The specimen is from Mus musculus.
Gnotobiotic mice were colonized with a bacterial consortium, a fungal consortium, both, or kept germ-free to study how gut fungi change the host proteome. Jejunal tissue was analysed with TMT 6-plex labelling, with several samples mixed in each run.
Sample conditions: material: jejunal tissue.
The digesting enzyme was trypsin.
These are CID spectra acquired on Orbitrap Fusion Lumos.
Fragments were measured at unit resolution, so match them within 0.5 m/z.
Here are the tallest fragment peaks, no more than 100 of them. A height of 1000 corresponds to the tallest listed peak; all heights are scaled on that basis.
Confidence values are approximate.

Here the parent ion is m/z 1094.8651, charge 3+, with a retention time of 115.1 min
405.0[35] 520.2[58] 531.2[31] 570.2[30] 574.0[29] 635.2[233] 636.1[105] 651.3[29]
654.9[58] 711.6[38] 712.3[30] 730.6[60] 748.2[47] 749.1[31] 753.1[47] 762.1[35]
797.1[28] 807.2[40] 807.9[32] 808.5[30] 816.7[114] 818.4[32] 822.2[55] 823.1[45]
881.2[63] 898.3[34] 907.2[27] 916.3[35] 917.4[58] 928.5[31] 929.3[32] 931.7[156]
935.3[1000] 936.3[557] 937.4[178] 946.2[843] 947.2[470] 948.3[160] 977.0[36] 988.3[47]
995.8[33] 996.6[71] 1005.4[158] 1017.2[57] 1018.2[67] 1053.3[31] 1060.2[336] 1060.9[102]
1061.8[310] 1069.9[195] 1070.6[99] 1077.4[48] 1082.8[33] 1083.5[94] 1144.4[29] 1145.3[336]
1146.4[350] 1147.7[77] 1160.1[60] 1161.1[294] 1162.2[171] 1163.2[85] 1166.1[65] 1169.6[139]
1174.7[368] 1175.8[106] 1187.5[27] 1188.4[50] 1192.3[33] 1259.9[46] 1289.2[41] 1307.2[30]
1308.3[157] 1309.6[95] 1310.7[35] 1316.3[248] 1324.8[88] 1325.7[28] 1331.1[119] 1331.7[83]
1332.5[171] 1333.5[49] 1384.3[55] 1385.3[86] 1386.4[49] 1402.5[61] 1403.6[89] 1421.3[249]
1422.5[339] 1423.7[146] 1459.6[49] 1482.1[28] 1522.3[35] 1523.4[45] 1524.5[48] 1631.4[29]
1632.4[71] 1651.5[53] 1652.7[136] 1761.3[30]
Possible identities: {"[TMT6plex]-EEYGNIPIYITEN[Deamidated]GQGLTNPTLDDTER": "medium, 80%", "[TMT6plex]-EEYGNIPIYITENGQGLTN[Deamidated]PTLDDTER": "very low, 5%", "other": "very low, 15%"}
Positional isomers that this scan does not fully resolve.
Precursor neutral mass: 3281.573 Da
Fragment annotation, taking the likeliest candidate: 405.0 = y3; 635.2 = y5; 636.1 = y5 M+1; 748.2 = y6; 816.7 = y15^2; 822.2 = b5; 931.7 = y17^2; 935.3 = b6; 936.3 = b6 M+1; 946.2 = y8; 947.2 = y8 M+1; 1005.4 = b16^2; 1060.2 = y9; 1061.8 = b17^2; 1069.9 = y19^2; 1145.3 = b8; 1161.1 = y10; 1162.2 = y10 M+1; 1169.6 = b19^2; 1174.7 = y21^2; 1308.3 = b9; 1316.3 = y24^2; 1324.8 = b22^2; 1403.6 = b10-H2O; 1421.3 = b10; 1459.6 = y13; 1631.4 = y15; 1651.5 = b12